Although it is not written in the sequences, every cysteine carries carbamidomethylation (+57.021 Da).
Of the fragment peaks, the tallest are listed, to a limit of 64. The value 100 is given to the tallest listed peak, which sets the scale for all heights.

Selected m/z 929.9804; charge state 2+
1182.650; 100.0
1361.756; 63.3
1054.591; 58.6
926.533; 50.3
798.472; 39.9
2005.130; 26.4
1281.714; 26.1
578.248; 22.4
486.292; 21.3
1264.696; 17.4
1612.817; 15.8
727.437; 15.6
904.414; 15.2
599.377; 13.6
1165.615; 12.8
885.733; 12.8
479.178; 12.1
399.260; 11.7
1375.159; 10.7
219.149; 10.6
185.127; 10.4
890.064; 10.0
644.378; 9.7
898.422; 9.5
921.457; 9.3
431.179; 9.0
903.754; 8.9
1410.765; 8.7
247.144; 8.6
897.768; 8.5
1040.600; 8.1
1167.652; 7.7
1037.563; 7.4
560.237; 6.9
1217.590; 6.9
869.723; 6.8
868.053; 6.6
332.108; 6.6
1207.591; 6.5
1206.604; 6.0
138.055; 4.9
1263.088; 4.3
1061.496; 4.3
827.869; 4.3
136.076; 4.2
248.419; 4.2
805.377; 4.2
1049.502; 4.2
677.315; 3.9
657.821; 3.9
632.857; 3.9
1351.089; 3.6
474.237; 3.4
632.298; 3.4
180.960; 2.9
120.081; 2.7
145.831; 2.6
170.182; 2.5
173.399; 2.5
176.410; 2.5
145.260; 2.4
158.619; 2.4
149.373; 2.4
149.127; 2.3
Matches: {"VFSDEVQQQAQLSTIR(+10)": "99%"}
Matched intensity: 63%
Bonds covered: 12 of 15
Species: Homo sapiens
Order not shown by the fragments: V1-F2, S3-D4, T14-I15
What each peak is:
1182.650; 100.0 [y10]
1361.756; 63.3 [?]
1054.591; 58.6 [y9]
926.533; 50.3 [y8]
798.472; 39.9 [y7]
2005.130; 26.4 [?]
1281.714; 26.1 [y11]
578.248; 22.4 [b5]
486.292; 21.3 [y4]
1264.696; 17.4 [y11-NH3]
1612.817; 15.8 [y14]
727.437; 15.6 [y6]
904.414; 15.2 [?]
599.377; 13.6 [y5]
1165.615; 12.8 [y10-NH3]
885.733; 12.8 [?]
479.178; 12.1 [internal FSDE]
399.260; 11.7 [y3]
1375.159; 10.7 [?]
219.149; 10.6 [a2]
185.127; 10.4 [y1]
890.064; 10.0 [?]
644.378; 9.7 [?]
898.422; 9.5 [?]
921.457; 9.3 [?]
431.179; 9.0 [internal SDEV]
903.754; 8.9 [?]
1410.765; 8.7 [y12]
247.144; 8.6 [b2]
897.768; 8.5 [?]
1040.600; 8.1 [?]
1167.652; 7.7 [?]
1037.563; 7.4 [y9-NH3]
560.237; 6.9 [b5-H2O]
1217.590; 6.9 [?]
869.723; 6.8 [?]
868.053; 6.6 [?]
332.108; 6.6 [internal SDE]
1207.591; 6.5 [?]
1206.604; 6.0 [?]
138.055; 4.9 [?]
1263.088; 4.3 [?]
1061.496; 4.3 [b9]
827.869; 4.3 [?]
136.076; 4.2 [?]
248.419; 4.2 [?]
805.377; 4.2 [b7]
1049.502; 4.2 [?]
677.315; 3.9 [b6]
657.821; 3.9 [?]
632.857; 3.9 [y11-NH3²⁺]
1351.089; 3.6 [?]
474.237; 3.4 [?]
632.298; 3.4 [?]
180.960; 2.9 [?]
120.081; 2.7 [imm(F)]
145.831; 2.6 [?]
170.182; 2.5 [?]
173.399; 2.5 [?]
176.410; 2.5 [?]
145.260; 2.4 [?]
158.619; 2.4 [?]
149.373; 2.4 [?]
149.127; 2.3 [?]

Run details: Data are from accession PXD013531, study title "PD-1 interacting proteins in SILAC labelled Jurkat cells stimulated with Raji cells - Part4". The sample is from Homo sapiens. The sample: strain: Jurkat T cells with heavy-labelled Raji B cells; material: PD-1-OST affinity-purified complexes from cell lysate; extract: Strep-Tactin affinity purification. Digestion was done with trypsin. Recorded on Orbitrap Fusion Lumos. The peak lists were processed by MaxQuant, which moves fragments of known charge to their 1+ m/z.